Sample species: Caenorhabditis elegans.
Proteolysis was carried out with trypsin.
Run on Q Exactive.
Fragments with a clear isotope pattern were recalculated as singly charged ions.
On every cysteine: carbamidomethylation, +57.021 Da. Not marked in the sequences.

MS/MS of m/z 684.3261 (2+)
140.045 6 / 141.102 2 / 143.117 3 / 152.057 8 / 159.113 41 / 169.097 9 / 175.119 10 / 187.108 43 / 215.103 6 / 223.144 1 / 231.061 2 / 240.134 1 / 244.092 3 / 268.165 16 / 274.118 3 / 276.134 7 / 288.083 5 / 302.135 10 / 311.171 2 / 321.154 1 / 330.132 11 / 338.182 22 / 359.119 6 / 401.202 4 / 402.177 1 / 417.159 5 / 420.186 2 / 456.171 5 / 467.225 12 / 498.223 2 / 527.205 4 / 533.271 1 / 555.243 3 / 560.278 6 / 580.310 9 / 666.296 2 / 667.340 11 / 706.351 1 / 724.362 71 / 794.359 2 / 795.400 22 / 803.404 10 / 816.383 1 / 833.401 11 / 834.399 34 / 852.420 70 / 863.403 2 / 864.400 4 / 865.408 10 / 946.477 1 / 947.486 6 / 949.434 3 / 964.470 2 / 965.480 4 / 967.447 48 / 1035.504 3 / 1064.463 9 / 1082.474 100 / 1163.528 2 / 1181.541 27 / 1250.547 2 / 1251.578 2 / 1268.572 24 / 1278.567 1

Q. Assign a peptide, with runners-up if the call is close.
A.
1) VSVDDGAGSIEYR 99%

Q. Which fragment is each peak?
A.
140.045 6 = ? / 141.102 2 = ? / 143.117 3 = ? / 152.057 8 = ? / 159.113 41 = a2 / 169.097 9 = b2-H2O / 175.119 10 = y1 / 187.108 43 = b2 / 215.103 6 = internal VD / 223.144 1 = ? / 231.061 2 = internal DD / 240.134 1 = ? / 244.092 3 = internal DGA / 268.165 16 = b3-H2O / 274.118 3 = ? / 276.134 7 = ? / 288.083 5 = internal DDG / 302.135 10 = internal SVD / 311.171 2 = ? / 321.154 1 = y2-NH3 / 330.132 11 = ? / 338.182 22 = y2 / 359.119 6 = internal DDGA / 401.202 4 = b4 / 402.177 1 = ? / 417.159 5 = internal SVDD / 420.186 2 = ? / 456.171 5 = ? / 467.225 12 = y3 / 498.223 2 = b5-H2O / 527.205 4 = ? / 533.271 1 = ? / 555.243 3 = b6-H2O / 560.278 6 = ? / 580.310 9 = y4 / 666.296 2 = ? / 667.340 11 = y5 / 706.351 1 = y6-H2O / 724.362 71 = y6 / 794.359 2 = ? / 795.400 22 = y7 / 803.404 10 = ? / 816.383 1 = ? / 833.401 11 = ? / 834.399 34 = ? / 852.420 70 = y8 / 863.403 2 = ? / 864.400 4 = ? / 865.408 10 = ? / 946.477 1 = ? / 947.486 6 = ? / 949.434 3 = y9-H2O / 964.470 2 = ? / 965.480 4 = ? / 967.447 48 = y9 / 1035.504 3 = ? / 1064.463 9 = y10-H2O / 1082.474 100 = y10 / 1163.528 2 = y11-H2O / 1181.541 27 = y11 / 1250.547 2 = ? / 1251.578 2 = ? / 1268.572 24 = y12 / 1278.567 1 = ?

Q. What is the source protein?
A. rRNA 2'-O-methyltransferase fibrillarin (fib-1, Q22053), residues 154 to 166.

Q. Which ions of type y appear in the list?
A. y1, y2, y3, y4, y5, y6, y7, y8, y9, y10, y11 and y12.

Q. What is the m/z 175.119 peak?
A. m/z 175.119 represents y1, namely the last residue (R), charge 1+.

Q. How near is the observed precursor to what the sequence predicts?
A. With a calculated m/z of 684.3255, the error comes to +0.9 ppm.